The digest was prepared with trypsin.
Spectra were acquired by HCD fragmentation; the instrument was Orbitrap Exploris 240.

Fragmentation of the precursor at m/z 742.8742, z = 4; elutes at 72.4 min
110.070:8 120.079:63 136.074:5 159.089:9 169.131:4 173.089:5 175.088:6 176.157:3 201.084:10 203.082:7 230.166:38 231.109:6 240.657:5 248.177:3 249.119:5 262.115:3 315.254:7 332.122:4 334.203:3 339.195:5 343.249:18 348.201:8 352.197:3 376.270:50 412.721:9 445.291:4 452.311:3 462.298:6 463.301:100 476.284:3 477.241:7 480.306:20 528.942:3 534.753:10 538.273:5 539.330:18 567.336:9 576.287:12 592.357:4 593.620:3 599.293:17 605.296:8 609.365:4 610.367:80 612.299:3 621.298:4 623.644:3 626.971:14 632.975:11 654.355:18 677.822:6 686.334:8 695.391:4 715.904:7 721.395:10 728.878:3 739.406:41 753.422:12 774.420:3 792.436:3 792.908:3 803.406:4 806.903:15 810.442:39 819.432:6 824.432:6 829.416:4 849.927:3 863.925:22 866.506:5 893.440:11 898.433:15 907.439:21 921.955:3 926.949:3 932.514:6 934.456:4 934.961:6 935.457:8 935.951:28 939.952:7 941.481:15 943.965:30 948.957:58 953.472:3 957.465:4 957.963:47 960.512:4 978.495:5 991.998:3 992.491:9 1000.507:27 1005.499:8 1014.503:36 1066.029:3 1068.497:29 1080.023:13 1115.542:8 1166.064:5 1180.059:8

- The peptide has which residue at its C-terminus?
  K = lysine.

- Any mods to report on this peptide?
  Yep: a TMT 6/10/11-plex tag on the N-terminus and a TMT 6/10/11-plex tag on K21.

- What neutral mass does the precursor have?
  2967.468 Da, the result of (m/z minus 1.00728) times 4.

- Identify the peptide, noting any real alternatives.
  [+229.1629]-LHSQEEDFRLQNSTLMAEFSK[+229.1629] - 99%

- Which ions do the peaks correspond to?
  463.301  y_2
610.367  y_3
120.079  F immonium
948.957  b_14-H2O^2+
376.270  y_1
957.963  b_14^2+
739.406  y_4
810.442  y_5
230.166  cleaved tag
1014.503  b_15^2+
1068.497  b_7
863.925  b_12^2+
907.439  b_13^2+
480.306  b_2
343.249  b_1
941.481  y_6
806.903  b_11^2+
898.433  b_13-H2O^2+
1080.023  b_16^2+
576.287  b_12^3+
721.395  y_4-H2O
534.753  b_7^2+
201.084  int AE
412.721  b_5^2+
567.336  b_3
110.070  H immonium
605.296  b_13^3+
1115.542  b_17^2+
348.201  b_4^2+
1180.059  b_18^2+
935.457  b_6-H2O
1005.499  b_15-H2O^2+
686.334  b_9^2+
315.254  a_1
203.082  int MA
477.241  b_6^2+
175.088  int MA-CO
677.822  b_9-NH3^2+
824.432  b_5
462.298  b_2-H2O
173.089  int AE-CO
240.657  b_2^2+
339.195  b_4-H2O^2+
538.273  b_11^3+
695.391  b_4
445.291  y_2-H2O
592.357  y_3-H2O
332.122  int MAE
452.311  a_2
953.472  b_6
792.436  y_5-H2O

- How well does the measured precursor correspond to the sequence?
  A theoretical m/z of 742.8864 puts the error at -16.5 ppm.

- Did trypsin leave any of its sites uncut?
  The count is 1, after R9.

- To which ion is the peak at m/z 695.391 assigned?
  Assignment for m/z 695.391: b_4, i.e. the first 4 residues (LHSQ), charge 1+.